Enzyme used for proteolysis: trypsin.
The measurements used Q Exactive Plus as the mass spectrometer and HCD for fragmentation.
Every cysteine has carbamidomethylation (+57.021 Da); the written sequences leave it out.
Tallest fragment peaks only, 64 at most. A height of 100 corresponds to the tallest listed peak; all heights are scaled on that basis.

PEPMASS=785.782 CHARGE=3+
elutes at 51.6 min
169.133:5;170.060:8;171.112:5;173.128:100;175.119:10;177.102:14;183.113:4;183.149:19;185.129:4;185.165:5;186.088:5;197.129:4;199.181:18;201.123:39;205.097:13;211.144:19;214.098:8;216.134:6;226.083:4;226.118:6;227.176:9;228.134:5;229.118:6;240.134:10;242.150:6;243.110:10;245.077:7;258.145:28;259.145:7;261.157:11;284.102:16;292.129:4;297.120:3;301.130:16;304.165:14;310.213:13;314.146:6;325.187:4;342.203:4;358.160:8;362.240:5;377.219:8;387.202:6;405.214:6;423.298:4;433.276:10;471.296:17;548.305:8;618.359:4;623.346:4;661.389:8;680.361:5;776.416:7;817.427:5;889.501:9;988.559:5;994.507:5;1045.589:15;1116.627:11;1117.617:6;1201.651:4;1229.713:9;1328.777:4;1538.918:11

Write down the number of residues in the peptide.
Peptide length = 23 residues.

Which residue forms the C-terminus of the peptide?
K, that is, lysine.

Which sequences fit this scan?
* TVGFVANQPLVLAGVLDIDASKK	0.99

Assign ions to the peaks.
int(VA) at 171.112 | a2 at 173.128 | int(GF-CO) at 177.102 | b2-H2O at 183.113 | int(PL-CO) at 183.149 | int(LA) at 185.129 | int(AN) at 186.088 | b2 at 201.123 | int(GF) at 205.097 | int(PL) at 211.144 | int(SK) at 216.134 | int(QP) at 226.118 | int(AGV) at 228.134 | int(LD) at 229.118 | b3-H2O at 240.134 | int(LAG) at 242.150 | int(NQ) at 243.110 | b3 at 258.145 | int(VGF) at 304.165 | int(PLV) at 310.213 | int(ANQ) at 314.146 | int(LDI) at 342.203 | y3 at 362.240 | a4 at 377.219 | b4-H2O at 387.202 | b4 at 405.214 | int(PLVL) at 423.298 | y4 at 433.276 | y5 at 548.305 | y6 at 661.389 | y7 at 776.416 | b8 at 817.427 | y8 at 889.501 | y10 at 1045.589 | y11 at 1116.627 | y12 at 1229.713 | y13 at 1328.777 | y15 at 1538.918

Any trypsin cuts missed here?
The missed-cleavage count is 1, with no cut after K22.

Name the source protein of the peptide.
Acyl-CoA carboxylase subunit beta (F7D13_14025, A0ABX6EM98, Methylocystis rosea), residues 319 to 341; the same sequence is also encoded elsewhere (other genes: 2).